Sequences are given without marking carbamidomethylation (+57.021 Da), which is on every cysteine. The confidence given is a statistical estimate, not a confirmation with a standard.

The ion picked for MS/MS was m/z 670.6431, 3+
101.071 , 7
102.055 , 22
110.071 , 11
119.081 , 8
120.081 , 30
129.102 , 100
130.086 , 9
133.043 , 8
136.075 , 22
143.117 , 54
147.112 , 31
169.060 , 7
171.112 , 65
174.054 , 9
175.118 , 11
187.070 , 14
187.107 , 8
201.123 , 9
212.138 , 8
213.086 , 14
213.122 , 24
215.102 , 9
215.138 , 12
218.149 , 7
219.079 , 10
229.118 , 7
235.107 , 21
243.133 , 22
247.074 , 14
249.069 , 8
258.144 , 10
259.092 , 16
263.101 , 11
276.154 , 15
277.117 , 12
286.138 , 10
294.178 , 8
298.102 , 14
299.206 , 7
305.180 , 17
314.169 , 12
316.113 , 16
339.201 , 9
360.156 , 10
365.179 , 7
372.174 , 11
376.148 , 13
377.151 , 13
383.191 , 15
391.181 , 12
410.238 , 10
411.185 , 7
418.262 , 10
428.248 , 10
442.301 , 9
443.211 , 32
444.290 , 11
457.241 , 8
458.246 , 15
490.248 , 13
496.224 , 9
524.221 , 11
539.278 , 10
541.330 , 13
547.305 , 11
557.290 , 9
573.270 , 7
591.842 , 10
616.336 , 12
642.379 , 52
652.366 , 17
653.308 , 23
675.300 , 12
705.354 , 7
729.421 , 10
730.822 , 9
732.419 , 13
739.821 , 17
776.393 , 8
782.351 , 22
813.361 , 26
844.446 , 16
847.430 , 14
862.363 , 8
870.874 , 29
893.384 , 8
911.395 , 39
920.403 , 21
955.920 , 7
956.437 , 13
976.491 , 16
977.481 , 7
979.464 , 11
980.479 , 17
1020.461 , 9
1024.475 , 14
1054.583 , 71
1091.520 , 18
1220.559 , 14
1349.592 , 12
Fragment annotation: 129.102 y1-H2O; 171.112 b2; 143.117 a2; 911.395 y16-H2O^2; 147.112 y1; 120.081 F immonium; 870.874 y15^2; 813.361 y14^2; 102.055 E immonium; 920.403 y16^2; 1091.520 y10; 305.180 y3; 739.821 y13^2; 844.446 y8-NH3; 976.491 y9; 1220.559 y11; 732.419 y7; 1349.592 y12; 675.300 y12^2; 547.305 y5; 286.138 internal AVD; 418.262 y4; 428.248 internal GKEI; 201.123 y2-NH3; 130.086 y1-NH3; 730.822 y13-H2O^2; 862.363 y15-NH3^2; 955.920 y17^2; 218.149 y2
Sequences that fit:
- VAVDFEEEDDEGKEISAK (99%)
Chemical formula: C85H132N20O36; Calculated mass: 2008.9113 Da; Precursor error: -1.9 ppm; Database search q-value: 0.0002; Neutral mass: 2008.907 Da
Apparently also in the isolation window: EGEIEEYVDEK (2+, m/z 670.30): 187.070 b2; 276.154 y2; 316.113 b3; 391.181 y3; 490.248 y4; 653.308 y5; 782.351 y6; 1024.475 y8

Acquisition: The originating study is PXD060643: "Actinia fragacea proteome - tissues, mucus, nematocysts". The material is from Actinia fragacea. Recorded for this sample: extract: SDT buffer protein extract, trypsin digest. The proteins had been digested by trypsin. Spectra from Q Exactive HF.